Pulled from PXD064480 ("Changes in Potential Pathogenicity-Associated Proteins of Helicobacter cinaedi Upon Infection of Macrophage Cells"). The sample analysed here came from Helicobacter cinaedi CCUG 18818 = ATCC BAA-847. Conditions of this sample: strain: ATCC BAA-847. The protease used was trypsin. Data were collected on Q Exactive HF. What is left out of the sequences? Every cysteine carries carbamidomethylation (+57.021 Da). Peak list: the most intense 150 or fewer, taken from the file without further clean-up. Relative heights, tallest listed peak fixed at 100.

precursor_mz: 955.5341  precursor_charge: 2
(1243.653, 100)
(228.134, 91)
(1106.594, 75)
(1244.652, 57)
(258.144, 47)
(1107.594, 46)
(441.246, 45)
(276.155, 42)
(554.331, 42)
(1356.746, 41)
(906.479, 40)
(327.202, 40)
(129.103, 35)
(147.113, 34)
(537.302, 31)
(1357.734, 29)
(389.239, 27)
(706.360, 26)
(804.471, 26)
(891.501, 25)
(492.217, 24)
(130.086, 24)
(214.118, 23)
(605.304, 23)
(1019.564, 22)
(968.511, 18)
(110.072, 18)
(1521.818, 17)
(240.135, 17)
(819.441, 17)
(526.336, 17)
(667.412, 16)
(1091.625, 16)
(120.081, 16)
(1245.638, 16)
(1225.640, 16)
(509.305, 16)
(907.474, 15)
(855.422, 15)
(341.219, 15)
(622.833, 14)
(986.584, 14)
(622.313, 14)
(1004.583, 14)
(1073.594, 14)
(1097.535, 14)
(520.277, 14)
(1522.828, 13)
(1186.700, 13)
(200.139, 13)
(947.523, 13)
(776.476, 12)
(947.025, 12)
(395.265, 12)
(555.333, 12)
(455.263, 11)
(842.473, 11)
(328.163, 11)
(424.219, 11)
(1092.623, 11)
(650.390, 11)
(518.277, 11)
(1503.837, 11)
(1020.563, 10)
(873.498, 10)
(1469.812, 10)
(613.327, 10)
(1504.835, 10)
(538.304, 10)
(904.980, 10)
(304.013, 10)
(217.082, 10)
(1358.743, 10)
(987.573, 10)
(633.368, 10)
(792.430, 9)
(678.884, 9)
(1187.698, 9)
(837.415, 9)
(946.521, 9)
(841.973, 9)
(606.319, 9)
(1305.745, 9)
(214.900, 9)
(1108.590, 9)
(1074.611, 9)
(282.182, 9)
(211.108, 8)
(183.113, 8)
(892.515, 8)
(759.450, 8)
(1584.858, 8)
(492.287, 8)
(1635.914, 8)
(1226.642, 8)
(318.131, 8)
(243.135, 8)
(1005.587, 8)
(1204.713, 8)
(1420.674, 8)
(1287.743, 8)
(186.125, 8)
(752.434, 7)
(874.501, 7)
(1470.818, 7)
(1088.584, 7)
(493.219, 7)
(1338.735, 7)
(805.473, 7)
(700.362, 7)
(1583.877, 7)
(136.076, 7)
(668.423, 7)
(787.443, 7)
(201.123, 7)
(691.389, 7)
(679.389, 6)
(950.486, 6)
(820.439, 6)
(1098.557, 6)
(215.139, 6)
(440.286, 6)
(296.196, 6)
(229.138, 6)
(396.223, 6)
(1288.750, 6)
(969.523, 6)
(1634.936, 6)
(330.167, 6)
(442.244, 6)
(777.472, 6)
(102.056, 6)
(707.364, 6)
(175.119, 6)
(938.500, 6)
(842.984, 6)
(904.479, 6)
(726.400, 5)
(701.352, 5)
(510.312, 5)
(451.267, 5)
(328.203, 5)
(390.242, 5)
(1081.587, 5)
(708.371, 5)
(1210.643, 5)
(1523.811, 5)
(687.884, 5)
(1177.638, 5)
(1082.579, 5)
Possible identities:
  LNVNLLHSISLTSEIEK (confident, 99%)
Elemental formula: C84H144N22O28; Error: +0.8 ppm; Cleavages seen: 15 of 16; Source protein: DUF262 domain-containing protein (HCBAA847_0939, A0AAI8MIL9); Position in protein: 429-445; Species: Helicobacter cinaedi; Order taken from the database: L1-N2
Identified fragments: 147.113 (y1), 276.155 (y2), 389.239 (y3), 518.277 (y4), 605.304 (y5), 706.360 (y6), 819.441 (y7), 906.479 (y8), 1019.564 (y9), 1106.594 (y10), 1243.653 (y11), 1356.746 (y12), 678.884 (y12^2), 1469.812 (y13), 1583.877 (y14), 792.430 (y14^2), 841.973 (y15^2), 228.134 (b2), 327.202 (b3), 441.246 (b4), 554.331 (b5), 667.412 (b6), 804.471 (b7), 891.501 (b8), 1004.583 (b9), 1091.625 (b10), 1204.713 (b11), 1305.745 (b12), 1521.818 (b14), 1634.936 (b15), 129.103 (y1-H2O), 130.086 (y1-NH3), 258.144 (y2-H2O), 1088.584 (y10-H2O), 1225.640 (y11-H2O), 613.327 (y11-H2O^2), 1338.735 (y12-H2O), 726.400 (y13-H2O^2), 211.108 (b2-NH3), 424.219 (b4-NH3), 537.302 (b5-NH3), 650.390 (b6-NH3), 787.443 (b7-NH3), 873.498 (b8-H2O), 986.584 (b9-H2O), 987.573 (b9-NH3), 1073.594 (b10-H2O), 1074.611 (b10-NH3), 1186.700 (b11-H2O), 1287.743 (b12-H2O), 687.884 (b13-H2O^2), 1503.837 (b14-H2O), 200.139 (a2), 526.336 (a5), 776.476 (a7), 946.521 (precursor-H2O^2), 947.025 (precursor-NH3^2), 183.113 (int(SI-H2O)), 186.125 (int(NV-CO)), 201.123 (int(SI)), 214.118 (int(NV)), 215.139 (int(LT)), 217.082 (int(SE)), 243.135 (int(EI)), 318.131 (int(TSE)), 328.163 (int(NVN)), 330.167 (int(SEI)), 341.219 (int(NLL)), 440.286 (int(VNLL)), 451.267 (int(LLHS)), 102.056 (immonium E), 110.072 (immonium H), 229.138 (b2+i), 328.203 (b3+i), 390.242 (y3+i), 538.304 (b5-NH3+i), 555.333 (b5+i), 679.389 (y12^2+i), 707.364 (y6+i), 708.371 (y6+2i), 805.473 (b7+i), 820.439 (y7+i), 842.473 (y15^2+i), 874.501 (b8-H2O+i), 947.523 (precursor-NH3^2+i), 1005.587 (b9+i), 1020.563 (y9+i), 1092.623 (b10+i), 1107.594 (y10+i), 1108.590 (y10+2i), 1187.698 (b11-H2O+i), 1226.642 (y11-H2O+i), 1244.652 (y11+i), 1288.750 (b12-H2O+i), 1470.818 (y13+i), 1504.835 (b14-H2O+i), 1522.828 (b14+i)